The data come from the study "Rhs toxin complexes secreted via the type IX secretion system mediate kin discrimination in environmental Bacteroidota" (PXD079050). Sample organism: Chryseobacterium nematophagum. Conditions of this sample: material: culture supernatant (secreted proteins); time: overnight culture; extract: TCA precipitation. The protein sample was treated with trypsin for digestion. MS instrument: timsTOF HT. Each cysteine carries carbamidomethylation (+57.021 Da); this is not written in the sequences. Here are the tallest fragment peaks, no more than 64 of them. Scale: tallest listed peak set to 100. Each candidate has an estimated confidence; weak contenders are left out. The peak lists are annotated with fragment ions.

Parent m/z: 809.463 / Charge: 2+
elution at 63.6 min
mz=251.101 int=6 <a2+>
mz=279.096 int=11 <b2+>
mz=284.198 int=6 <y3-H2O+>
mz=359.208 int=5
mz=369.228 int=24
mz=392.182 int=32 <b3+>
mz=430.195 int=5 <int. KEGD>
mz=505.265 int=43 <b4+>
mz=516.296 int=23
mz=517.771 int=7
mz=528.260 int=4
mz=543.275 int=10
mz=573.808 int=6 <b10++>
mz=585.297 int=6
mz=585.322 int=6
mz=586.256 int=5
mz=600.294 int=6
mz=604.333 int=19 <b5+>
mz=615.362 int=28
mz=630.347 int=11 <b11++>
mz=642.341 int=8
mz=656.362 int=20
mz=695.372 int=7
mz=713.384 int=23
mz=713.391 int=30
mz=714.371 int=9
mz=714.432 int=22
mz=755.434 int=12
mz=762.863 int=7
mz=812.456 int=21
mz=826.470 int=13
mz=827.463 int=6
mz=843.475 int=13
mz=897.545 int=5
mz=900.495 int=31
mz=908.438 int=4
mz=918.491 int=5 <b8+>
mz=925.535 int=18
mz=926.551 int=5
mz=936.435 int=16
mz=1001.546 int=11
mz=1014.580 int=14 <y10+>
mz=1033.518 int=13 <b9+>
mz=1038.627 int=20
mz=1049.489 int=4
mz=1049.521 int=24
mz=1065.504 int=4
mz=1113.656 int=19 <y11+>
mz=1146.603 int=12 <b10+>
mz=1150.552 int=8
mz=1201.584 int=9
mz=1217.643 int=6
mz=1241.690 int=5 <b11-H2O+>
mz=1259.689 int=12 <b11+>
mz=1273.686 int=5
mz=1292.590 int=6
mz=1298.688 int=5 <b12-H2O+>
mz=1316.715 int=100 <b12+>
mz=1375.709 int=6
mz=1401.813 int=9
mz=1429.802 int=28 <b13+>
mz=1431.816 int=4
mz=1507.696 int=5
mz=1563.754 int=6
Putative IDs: {"DYLIVKEGDLLGIIG": 0.99}
Monoisotopic mass: 1616.9025 Da | Intensity explained: 40% | Backbone bonds with an ion: 10 of 14 | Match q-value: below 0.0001 | Observed mass: 1616.911 Da | Order not shown by the fragments: D1-Y2, K6-G8, I14-G15